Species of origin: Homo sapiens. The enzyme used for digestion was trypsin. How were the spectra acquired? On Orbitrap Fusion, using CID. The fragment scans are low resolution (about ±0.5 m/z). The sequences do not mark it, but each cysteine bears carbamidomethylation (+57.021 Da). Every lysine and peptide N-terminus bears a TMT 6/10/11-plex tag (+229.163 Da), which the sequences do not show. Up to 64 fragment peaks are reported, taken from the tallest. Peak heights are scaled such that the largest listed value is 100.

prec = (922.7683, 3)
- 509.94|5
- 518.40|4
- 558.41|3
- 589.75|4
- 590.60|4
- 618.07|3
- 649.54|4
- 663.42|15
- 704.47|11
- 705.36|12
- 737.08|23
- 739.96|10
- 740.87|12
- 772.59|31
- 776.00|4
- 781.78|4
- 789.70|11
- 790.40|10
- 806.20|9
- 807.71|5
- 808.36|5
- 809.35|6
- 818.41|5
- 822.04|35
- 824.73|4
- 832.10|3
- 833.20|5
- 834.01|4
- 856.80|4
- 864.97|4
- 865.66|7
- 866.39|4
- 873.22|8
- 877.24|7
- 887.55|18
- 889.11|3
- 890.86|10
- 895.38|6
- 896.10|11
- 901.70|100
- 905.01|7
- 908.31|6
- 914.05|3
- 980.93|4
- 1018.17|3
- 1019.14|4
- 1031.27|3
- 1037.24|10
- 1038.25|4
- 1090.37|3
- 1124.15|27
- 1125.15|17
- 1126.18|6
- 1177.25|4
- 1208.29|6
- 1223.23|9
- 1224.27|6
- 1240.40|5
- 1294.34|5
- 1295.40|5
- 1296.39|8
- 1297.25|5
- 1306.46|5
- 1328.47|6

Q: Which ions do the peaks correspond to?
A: 705.36 y5, 806.20 y6, 877.24 y7, 1037.24 y8, 1124.15 y9, 1223.23 y10, 1294.34 y11, 1090.37 y18²⁺, 818.41 b3, 663.42 b7²⁺, 737.08 b8²⁺, 772.59 b9²⁺, 822.04 b10²⁺, 980.93 b13²⁺, 1031.27 b14²⁺, 1296.39 b18²⁺, 790.40 a3, 1038.25 y8 iso1, 1125.15 y9 iso1, 1224.27 y10 iso1, 1295.40 y11 iso1

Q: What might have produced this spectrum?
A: KACAECFM(+15.99)AVSCATCQEIR - confident

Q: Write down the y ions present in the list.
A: y5, y6, y7, y8, y9, y10, y11 and y18.

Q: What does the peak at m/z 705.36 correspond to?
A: Peak at m/z 705.36, assigned y5: the last 5 residues (CQEIR), charge 1+.

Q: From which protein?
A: Serine/threonine-protein phosphatase 4 regulatory subunit 1 (PPP4R1, Q8TF05), residues 270 to 288.